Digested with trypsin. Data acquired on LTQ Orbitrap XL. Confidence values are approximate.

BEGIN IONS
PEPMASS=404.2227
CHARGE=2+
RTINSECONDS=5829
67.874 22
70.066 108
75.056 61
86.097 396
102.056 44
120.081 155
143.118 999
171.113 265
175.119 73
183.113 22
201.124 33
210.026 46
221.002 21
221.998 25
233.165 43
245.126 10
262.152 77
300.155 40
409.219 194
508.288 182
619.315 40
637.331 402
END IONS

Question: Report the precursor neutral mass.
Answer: It comes to 806.431 Da, via (m/z − 1.00728) × 2.

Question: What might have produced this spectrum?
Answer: GIEVFSR
Probability: 99%
Lower-ranked matches: n/a

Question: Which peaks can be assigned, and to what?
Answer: a2 143.118; y5 637.331; immonium L/I 86.097; b2 171.113; y3 409.219; y4 508.288; immonium F 120.081; y2 262.152; y1 175.119; immonium E 102.056; y5-H2O 619.315; b3 300.155; y2-NH3 245.126

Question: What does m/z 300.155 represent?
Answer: Ion b3 is the peak at m/z 300.155: the first 3 residues (GIE), charge 1+.